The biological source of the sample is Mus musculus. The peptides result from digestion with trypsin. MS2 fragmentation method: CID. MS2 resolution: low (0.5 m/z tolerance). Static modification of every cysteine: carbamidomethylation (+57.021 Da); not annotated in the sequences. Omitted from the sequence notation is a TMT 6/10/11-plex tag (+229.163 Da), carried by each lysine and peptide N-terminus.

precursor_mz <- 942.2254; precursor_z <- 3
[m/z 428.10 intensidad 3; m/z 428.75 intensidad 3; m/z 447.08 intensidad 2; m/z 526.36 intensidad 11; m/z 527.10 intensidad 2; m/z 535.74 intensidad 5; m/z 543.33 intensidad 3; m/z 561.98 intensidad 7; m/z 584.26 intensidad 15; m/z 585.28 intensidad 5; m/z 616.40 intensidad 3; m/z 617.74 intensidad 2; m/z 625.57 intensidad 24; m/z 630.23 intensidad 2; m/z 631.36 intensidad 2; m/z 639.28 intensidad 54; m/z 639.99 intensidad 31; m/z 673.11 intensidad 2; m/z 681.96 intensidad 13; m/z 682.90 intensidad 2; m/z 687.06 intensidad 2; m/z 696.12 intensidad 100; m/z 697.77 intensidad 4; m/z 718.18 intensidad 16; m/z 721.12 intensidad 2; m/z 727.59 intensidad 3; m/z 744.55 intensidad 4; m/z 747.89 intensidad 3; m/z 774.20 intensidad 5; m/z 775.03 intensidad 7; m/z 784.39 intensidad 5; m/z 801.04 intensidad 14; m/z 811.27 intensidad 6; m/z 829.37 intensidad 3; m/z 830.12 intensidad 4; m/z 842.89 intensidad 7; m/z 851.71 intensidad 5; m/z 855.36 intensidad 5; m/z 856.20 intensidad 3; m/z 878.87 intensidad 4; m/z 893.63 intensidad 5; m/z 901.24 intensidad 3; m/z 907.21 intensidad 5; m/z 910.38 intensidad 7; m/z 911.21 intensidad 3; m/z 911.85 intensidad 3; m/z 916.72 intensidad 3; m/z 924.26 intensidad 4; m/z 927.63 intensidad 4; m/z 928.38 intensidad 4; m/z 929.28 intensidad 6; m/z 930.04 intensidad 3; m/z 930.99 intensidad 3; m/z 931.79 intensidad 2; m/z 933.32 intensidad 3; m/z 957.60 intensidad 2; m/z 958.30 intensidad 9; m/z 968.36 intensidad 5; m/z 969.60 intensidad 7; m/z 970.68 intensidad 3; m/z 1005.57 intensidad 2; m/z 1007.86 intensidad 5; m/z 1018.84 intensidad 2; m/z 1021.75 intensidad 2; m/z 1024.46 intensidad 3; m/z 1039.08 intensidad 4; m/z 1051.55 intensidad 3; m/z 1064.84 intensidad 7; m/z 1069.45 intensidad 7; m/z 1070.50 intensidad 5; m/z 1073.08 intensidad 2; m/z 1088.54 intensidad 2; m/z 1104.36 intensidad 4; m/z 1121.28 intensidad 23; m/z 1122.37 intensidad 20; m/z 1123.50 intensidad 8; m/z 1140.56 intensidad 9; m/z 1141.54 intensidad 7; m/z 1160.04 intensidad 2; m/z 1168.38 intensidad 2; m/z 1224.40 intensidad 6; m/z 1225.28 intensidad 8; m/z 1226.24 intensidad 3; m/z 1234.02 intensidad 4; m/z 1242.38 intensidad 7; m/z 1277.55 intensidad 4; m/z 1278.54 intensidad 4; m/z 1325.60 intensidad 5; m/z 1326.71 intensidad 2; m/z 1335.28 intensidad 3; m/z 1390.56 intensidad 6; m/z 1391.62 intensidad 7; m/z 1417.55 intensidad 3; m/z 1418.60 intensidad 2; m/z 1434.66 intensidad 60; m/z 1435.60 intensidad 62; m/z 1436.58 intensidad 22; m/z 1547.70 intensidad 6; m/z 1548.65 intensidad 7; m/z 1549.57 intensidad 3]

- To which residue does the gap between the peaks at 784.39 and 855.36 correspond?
  The residue matching the gap of 70.97 is alanine (A), residue mass 71.04.

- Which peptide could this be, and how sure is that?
  LSILQALTAHLPLGQEVNLPQLAR - confident

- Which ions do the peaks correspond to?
  543.33	b3
584.26	y5
585.28	y5 isotope
639.28	b10^2
696.12	b11^2
784.39	b5
801.04	b13^2
811.27	y7
829.37	b14^2
842.89	y15^2
855.36	b6
856.20	b6 isotope
910.38	y8
911.21	y8 isotope
958.30	b16^2
1051.55	b8-18
1069.45	b8
1070.50	b8 isotope
1121.28	b19^2
1140.56	b9
1225.28	b21-17^2
1277.55	b10
1278.54	b10 isotope
1325.60	b23^2
1434.66	y13
1435.60	y13 isotope
1547.70	y14
1548.65	y14 isotope

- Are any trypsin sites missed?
  No.

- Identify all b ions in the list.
  b3, b5, b6, b8, b9, b10, b11, b13, b14, b16, b19 and b23.

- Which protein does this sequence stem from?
  Peroxisomal ATPase PEX6 (Pex6, Q99LC9), residues 603 to 626.

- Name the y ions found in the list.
  y5, y7, y8, y13, y14 and y15.